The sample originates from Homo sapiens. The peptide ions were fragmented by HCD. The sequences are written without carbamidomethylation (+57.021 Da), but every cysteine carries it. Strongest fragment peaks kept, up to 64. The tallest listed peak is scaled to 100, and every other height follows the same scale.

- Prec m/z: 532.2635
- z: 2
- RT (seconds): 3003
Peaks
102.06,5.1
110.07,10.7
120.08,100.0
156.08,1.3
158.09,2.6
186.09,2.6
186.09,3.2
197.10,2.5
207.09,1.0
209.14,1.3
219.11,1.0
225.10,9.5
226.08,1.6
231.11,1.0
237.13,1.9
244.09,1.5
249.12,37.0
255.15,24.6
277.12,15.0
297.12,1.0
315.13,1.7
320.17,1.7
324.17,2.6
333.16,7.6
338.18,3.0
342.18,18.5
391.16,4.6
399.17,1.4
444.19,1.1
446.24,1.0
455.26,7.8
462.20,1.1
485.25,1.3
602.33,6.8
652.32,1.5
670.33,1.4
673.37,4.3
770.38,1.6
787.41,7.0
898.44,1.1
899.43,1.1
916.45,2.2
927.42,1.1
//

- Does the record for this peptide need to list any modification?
  No reportable modification.

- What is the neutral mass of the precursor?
  Evaluating 2 × (m/z − 1.00728) gives 1062.512 Da.

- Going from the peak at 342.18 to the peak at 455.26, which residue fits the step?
  The residue mass of leucine or isoleucine (L/I) is 113.08, which matches the gap of 113.08.

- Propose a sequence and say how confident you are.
  FENAFLSHV (0.99)

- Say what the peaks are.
  E immonium at 102.06, H immonium at 110.07, F immonium at 120.08, NA-CO internal at 158.09, NA internal at 186.09, SH-CO internal at 197.10, SH-H2O internal at 207.09, AF internal at 219.11, SH internal at 225.10, EN-H2O internal at 226.08, y2-H2O at 237.13, EN internal at 244.09, a2 at 249.12, y2 at 255.15, b2 at 277.12, ENA-H2O internal at 297.12, ENA internal at 315.13, LSH-H2O internal at 320.17, y3-H2O at 324.17, NAF internal at 333.16, LSH internal at 338.18, y3 at 342.18, b3 at 391.16, b4-H2O at 444.19, NAFL internal at 446.24, y4 at 455.26, b4 at 462.20, FLSH internal at 485.25, y5 at 602.33, y6 at 673.37, y7-NH3 at 770.38, y7 at 787.41, y8-H2O at 898.44, y8-NH3 at 899.43, y8 at 916.45